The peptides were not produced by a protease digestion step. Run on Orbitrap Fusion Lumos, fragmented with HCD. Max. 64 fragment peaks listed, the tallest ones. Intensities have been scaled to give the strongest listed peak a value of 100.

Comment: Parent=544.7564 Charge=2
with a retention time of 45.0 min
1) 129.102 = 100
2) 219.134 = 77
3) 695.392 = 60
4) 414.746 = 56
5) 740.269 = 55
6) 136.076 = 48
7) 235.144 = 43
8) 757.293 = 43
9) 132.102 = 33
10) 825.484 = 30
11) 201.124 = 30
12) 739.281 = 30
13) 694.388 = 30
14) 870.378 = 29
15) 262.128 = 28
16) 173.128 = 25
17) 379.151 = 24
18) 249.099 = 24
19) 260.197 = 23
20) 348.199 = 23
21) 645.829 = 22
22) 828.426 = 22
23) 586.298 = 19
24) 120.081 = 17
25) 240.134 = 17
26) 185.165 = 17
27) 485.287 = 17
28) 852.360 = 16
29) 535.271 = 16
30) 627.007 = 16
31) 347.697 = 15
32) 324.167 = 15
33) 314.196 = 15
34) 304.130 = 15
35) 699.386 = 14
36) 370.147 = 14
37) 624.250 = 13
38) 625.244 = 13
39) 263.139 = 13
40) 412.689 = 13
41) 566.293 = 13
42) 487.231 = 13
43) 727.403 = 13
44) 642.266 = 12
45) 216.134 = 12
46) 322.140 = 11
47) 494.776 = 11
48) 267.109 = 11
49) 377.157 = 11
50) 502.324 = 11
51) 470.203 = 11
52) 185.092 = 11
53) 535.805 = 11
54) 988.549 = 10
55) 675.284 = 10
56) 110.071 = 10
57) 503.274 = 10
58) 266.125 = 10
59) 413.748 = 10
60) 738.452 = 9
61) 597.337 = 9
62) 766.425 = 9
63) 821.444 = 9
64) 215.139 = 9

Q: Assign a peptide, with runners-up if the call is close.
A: QHQTM(+15.99)DISL [very strong]

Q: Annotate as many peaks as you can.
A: 110.07 = imm H, 132.10 = y1, 201.12 = y2-H2O, 219.13 = y2, 249.10 = b2-NH3, 266.13 = b2, 370.15 = b6-H2O++, 377.16 = b3-NH3, 379.15 = b6++, 470.20 = b8-H2O++, 624.25 = b5-H2O, 625.24 = b5-NH3, 642.27 = b5, 739.28 = b6-H2O, 740.27 = b6-NH3, 757.29 = b6, 852.36 = b7-H2O, 870.38 = b7

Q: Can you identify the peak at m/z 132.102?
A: mz=132.102; ion=y1; description=the last residue (L), charge 1+